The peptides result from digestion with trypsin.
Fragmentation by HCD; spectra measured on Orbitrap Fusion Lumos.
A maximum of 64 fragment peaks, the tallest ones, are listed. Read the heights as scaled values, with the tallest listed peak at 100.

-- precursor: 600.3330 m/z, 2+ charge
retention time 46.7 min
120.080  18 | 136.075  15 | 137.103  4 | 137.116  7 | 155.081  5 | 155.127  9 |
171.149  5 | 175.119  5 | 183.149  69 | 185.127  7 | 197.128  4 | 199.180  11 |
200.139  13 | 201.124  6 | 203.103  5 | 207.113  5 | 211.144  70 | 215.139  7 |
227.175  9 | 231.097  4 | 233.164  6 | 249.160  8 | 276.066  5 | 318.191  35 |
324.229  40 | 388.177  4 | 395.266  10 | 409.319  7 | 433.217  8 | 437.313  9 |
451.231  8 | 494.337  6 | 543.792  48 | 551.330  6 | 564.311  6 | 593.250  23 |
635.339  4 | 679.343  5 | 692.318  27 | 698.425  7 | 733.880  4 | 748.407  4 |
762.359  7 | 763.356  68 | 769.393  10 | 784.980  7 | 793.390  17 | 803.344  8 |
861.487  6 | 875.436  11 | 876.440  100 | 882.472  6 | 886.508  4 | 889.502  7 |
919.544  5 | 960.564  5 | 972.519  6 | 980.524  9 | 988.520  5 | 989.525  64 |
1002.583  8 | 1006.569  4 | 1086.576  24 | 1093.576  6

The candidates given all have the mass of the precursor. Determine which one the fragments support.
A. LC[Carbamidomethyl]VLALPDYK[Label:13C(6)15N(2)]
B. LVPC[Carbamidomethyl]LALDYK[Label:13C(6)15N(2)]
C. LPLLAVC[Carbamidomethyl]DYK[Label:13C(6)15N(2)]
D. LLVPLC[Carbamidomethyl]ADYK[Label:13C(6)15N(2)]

Answer: C, LPLLAVC[Carbamidomethyl]DYK[Label:13C(6)15N(2)].

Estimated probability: 0.99
Labelled peaks:
155.127  y1
318.191  y2
433.217  y3
593.250  y4
692.318  y5
763.356  y6
876.440  y7
989.525  y8
1086.576  y9
543.792  y9 2+
211.144  b2
324.229  b3
437.313  b4
882.472  b8
137.116  y1-H2O
183.149  a2
409.319  a4
185.127  int LA
199.180  int LL-CO
227.175  int LL
276.066  int C[Carbamidomethyl]D
395.266  int PLLA
494.337  int PLLAV
136.075  immonium Y